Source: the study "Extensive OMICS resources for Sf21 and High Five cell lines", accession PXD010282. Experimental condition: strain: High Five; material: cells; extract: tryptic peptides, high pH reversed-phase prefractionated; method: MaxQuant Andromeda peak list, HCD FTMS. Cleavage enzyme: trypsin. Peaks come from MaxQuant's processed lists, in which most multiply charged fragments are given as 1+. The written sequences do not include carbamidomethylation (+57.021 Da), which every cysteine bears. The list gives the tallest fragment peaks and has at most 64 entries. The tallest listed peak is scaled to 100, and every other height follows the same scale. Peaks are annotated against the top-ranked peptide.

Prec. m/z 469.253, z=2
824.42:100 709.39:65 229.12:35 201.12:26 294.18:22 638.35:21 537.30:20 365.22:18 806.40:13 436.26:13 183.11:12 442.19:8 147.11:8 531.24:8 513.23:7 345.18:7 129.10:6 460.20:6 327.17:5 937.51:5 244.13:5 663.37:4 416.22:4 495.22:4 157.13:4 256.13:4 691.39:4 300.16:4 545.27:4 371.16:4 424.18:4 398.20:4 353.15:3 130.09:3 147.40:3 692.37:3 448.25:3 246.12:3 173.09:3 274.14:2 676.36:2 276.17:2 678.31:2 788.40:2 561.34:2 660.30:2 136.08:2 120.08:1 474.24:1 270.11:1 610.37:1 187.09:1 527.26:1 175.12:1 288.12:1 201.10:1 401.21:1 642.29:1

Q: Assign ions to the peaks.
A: {"y1": 147.11, "y2": 294.18, "y3": 365.22, "y4": 436.26, "y5": 537.30, "y6": 638.35, "y7": 709.39, "y8": 824.42, "b2": 229.12, "b3": 300.16, "b4": 401.21, "y1-H2O": 129.10, "y1-NH3": 130.09, "y2-H2O": 276.17, "y8-H2O": 806.40, "a2": 201.12, "AT internal": 173.09, "TAA internal": 244.13, "ATT-H2O internal": 256.13, "DAT-H2O internal": 270.11, "ATT internal": 274.14, "DAT internal": 288.12, "ATTA internal": 345.18, "F immonium": 120.08}

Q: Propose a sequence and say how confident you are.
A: IDATTAAFK (almost certain)

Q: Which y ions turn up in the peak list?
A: y1, y2, y3, y4, y5, y6, y7 and y8.

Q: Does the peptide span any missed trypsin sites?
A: Zero missed sites.